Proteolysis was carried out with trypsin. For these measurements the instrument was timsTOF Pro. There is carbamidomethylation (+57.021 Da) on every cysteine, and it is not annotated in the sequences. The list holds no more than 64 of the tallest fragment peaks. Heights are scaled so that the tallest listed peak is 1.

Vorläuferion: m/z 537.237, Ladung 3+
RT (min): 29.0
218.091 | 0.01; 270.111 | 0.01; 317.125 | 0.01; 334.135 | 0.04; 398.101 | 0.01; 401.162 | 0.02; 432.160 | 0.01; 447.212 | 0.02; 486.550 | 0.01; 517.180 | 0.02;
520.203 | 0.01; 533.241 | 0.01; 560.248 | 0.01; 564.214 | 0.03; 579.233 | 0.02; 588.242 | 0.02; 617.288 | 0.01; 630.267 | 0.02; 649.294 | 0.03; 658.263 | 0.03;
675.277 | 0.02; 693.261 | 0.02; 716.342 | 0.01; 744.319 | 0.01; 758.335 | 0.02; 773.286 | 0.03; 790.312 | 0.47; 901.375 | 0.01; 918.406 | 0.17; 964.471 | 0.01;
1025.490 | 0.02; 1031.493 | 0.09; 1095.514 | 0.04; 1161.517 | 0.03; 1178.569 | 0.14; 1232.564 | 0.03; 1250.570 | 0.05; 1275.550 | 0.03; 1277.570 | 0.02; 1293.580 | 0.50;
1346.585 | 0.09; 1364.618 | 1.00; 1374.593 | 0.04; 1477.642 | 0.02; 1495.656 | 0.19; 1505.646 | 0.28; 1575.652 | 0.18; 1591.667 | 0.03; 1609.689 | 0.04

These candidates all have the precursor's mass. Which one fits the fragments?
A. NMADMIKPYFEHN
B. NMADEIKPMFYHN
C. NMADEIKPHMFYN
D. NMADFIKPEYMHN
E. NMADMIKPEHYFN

Choose D, NMADFIKPEYMHN. Matched b and y ions: 7 for A, 7 for B, 7 for C, 12 for D and 7 for E.

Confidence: very strong
What each peak is: 1364.618: y11, 1293.580: y10, 790.312: y6, 1495.656: y12, 918.406: y7, 1178.569: y9, 1031.493: y8, 1346.585: y11-18, 334.135: int ADF, 658.263: int PEYMH, 564.214: y4, 1161.517: y9-17, 1275.550: y10-18, 773.286: y6-17, 693.261: y5, 675.277: b6-17, 401.162: y3, 1477.642: b12, 317.125: b3, 901.375: y7-17, 218.091: a2